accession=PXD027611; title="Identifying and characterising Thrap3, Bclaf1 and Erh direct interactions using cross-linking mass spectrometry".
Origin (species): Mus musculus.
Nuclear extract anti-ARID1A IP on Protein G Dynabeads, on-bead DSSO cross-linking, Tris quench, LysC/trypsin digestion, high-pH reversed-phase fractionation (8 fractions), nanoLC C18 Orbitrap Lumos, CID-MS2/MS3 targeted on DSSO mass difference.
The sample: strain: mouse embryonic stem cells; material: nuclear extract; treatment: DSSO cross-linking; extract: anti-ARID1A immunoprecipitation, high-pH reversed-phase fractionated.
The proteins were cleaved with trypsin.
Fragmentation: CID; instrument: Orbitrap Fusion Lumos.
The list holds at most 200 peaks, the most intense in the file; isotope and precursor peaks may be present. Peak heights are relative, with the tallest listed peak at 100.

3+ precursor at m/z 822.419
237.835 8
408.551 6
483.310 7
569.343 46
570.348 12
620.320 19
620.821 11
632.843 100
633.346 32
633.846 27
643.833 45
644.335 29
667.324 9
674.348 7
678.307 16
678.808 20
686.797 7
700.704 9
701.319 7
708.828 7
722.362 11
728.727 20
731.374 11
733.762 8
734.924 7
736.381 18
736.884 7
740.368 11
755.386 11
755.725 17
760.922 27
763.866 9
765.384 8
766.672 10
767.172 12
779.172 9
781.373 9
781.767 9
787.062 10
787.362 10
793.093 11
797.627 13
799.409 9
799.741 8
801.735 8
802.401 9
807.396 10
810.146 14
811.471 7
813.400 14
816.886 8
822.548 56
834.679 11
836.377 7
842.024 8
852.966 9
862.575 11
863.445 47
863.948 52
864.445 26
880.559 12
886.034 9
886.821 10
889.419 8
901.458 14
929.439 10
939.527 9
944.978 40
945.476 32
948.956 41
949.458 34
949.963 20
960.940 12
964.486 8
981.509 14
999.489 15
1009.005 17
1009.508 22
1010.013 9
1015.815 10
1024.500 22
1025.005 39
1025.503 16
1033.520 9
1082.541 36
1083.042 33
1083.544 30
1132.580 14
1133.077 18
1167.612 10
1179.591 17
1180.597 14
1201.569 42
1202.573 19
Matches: no confident match